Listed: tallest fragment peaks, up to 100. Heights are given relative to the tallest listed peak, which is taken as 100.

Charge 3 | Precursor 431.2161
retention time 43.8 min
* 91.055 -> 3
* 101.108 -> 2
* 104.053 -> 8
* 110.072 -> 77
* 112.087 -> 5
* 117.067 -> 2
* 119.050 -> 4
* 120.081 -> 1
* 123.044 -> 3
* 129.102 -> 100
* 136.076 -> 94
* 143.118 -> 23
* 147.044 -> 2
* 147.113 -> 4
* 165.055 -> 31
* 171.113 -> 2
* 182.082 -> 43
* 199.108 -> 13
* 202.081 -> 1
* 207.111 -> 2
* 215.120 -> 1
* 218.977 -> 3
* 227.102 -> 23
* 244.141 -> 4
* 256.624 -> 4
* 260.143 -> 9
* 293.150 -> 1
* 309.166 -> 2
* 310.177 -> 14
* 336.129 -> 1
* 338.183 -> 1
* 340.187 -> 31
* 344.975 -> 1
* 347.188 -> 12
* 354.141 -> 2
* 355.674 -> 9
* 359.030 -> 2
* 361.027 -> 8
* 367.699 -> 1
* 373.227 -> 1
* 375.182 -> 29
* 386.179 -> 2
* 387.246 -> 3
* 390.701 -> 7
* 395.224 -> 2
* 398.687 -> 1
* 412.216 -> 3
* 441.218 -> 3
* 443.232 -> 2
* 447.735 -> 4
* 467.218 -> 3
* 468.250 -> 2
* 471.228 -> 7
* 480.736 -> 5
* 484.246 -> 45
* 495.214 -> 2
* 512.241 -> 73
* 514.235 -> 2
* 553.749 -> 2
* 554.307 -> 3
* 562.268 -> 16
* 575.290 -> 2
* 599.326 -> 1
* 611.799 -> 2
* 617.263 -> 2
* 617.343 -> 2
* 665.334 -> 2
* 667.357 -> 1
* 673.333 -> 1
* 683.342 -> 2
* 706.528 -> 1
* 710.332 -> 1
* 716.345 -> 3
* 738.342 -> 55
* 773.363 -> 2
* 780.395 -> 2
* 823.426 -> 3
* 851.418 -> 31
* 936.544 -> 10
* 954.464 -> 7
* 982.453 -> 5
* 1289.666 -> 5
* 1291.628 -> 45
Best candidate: RSMHPELMKY, confident, 99%
Chemical formula: C56H90N16O15S2 | Precursor mass error: +4.0 ppm | Matched intensity: 70% | Bonds covered: 8 of 9 | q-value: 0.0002 | Protein's organism: Homo sapiens
Peak labels: 182.08 -> y1, 310.18 -> y2, 441.22 -> y3, 554.31 -> y4, 683.34 -> y5, 780.40 -> y6, 390.70 -> y6++, 244.14 -> b2, 375.18 -> b3, 512.24 -> b4, 256.62 -> b4++, 738.34 -> b6, 851.42 -> b7, 982.45 -> b8, 293.15 -> y2-NH3, 665.33 -> y5-H2O, 495.21 -> b4-NH3, 347.19 -> a3, 484.25 -> a4, 823.43 -> a7, 954.46 -> a8, 1291.63 -> p, 199.11 -> internal-PE-CO, 227.10 -> internal-PE, 260.14 -> internal-MK, 340.19 -> internal-PEL, 373.23 -> internal-LMK, 471.23 -> internal-PELM, 599.33 -> internal-PELMK, 101.11 -> imm K, 104.05 -> imm M, 110.07 -> imm H, 112.09 -> imm R-NH3, 136.08 -> imm Y

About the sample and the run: Taxonomy: Homo sapiens. Experimental condition: extract: MHC class I immunoprecipitated peptides. The peptides were not produced by a protease digestion step. The spectra were recorded on orbitrap.